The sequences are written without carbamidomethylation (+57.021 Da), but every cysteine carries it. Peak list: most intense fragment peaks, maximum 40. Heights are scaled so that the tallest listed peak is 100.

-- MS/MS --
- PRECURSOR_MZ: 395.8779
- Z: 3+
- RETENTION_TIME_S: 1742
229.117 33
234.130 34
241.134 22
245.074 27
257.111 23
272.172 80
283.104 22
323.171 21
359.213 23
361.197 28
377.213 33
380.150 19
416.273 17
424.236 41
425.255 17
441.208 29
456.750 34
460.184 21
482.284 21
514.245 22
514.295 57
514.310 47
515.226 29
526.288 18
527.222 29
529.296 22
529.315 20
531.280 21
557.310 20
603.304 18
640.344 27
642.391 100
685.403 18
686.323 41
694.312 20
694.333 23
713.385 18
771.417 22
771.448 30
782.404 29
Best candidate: VEWEKLEPR (confidence 0.98)
Modifications: none
Elemental formula: C54H84N14O16
Calculated mass: 1184.6190 Da
Mass error: -6.0 ppm
Cleavages seen: 5 of 8
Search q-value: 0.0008
Species: Caulobacter vibrioides
Measured neutral mass: 1184.612 Da
Interpreted peaks:
272.172: y2
514.295: y4
642.391: y5
771.448: y6
229.117: b2
377.213: y6-18^2
557.310: internal-WEKL

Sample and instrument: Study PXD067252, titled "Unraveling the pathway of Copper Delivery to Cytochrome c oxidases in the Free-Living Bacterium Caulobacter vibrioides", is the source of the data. Organism: Caulobacter vibrioides NA1000. Recorded for this sample: strain: NA1000; material: whole cells. The digestion used trypsin. Tandem mass spectra were obtained on timsTOF Pro.